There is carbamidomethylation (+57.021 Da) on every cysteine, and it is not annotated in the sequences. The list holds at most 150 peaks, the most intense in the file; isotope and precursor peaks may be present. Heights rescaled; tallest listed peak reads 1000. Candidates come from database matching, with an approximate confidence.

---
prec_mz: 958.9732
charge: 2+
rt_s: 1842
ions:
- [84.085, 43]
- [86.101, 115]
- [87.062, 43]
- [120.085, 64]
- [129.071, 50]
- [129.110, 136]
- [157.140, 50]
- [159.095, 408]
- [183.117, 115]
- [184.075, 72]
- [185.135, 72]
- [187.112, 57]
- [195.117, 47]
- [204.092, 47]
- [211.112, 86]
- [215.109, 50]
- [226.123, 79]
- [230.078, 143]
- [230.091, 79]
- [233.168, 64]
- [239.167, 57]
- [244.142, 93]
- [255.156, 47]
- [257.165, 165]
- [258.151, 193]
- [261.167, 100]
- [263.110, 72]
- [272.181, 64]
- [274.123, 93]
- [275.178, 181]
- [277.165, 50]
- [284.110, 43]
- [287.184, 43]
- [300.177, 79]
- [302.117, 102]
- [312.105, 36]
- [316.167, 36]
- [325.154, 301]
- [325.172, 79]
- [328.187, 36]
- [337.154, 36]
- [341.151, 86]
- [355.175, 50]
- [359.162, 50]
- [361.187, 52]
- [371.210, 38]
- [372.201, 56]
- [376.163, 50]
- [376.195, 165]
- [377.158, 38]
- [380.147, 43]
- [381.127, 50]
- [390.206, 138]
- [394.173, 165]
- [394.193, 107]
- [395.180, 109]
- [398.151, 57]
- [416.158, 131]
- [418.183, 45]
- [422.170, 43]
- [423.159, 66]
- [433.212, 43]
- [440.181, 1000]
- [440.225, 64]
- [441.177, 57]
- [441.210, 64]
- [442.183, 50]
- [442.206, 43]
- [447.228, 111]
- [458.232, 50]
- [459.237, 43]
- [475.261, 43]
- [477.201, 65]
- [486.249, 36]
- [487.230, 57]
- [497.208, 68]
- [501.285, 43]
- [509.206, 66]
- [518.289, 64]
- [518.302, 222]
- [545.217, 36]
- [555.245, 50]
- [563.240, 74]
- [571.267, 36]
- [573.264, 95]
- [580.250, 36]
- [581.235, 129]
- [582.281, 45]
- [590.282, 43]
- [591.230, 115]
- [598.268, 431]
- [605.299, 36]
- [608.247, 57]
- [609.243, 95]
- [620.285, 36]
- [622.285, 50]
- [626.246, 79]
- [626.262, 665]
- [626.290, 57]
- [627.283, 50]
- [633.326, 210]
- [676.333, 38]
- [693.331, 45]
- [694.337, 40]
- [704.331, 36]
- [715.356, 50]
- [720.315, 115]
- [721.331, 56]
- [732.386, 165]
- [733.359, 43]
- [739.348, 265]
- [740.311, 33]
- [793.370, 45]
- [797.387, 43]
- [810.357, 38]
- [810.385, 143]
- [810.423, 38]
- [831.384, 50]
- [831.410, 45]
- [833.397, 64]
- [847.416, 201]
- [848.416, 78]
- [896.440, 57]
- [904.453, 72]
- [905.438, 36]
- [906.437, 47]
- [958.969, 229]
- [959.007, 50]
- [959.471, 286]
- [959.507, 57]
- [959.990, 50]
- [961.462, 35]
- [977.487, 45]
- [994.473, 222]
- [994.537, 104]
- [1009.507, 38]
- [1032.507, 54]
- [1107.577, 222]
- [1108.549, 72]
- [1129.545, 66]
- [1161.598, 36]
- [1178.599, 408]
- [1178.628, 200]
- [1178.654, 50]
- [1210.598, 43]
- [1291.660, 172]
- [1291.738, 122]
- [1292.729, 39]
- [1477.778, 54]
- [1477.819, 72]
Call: (-17.03)-QVNDWIALFDVDKDQK
Estimated confidence: 0.99
Alternatives: none found
Molecular formula: C87H129N21O28; Theoretical neutral mass: 1915.9316 Da; Precursor error: +0.1 ppm; Precursor neutral mass: 1915.932 Da; Stretches of unproven order: Q1-V2, Q15-K16
Annotation: 440.181 -> b4, 626.262 -> b5, 598.268 -> a5, 159.095 -> Imm-W, 1178.599 -> y10, 325.154 -> b3, 739.348 -> b6, 994.473 -> y8, 1107.577 -> y9, 633.326 -> y5, 847.416 -> y7, 258.151 -> y2-NH3, 275.178 -> y2, 257.165 -> y2-H2O, 732.386 -> y6, 230.078 -> int. ND, 810.385 -> b7, 390.206 -> y3, 416.158 -> int. NDW, 183.117 -> a2, 447.228 -> int. ALFD, 302.117 -> int. DW, 609.243 -> b5-NH3, 274.123 -> int. DW-CO, 211.112 -> b2, 848.416 -> y7 M+1, 423.159 -> b4-NH3, 477.201 -> int. FDVD, 518.289 -> y4, 608.247 -> b5-H2O, 721.331 -> b6-H2O, 1477.778 -> y12, 359.162 -> int. DKD, 458.232 -> int. DVDK, 715.356 -> y6-NH3, 906.437 -> b8-NH3, 793.370 -> b7-NH3, 475.261 -> int. LFDV, 422.170 -> b4-H2O, 371.210 -> int. WIA, 1161.598 -> y10-NH3

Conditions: This one is from Schistosoma haematobium. Sample details: run type: fraction series; strain: Egyptian strain; extract: OFFGEL fraction, trypsin digest; fraction: 8. The enzyme used for digestion was trypsin. For these measurements the instrument was TripleTOF 5600.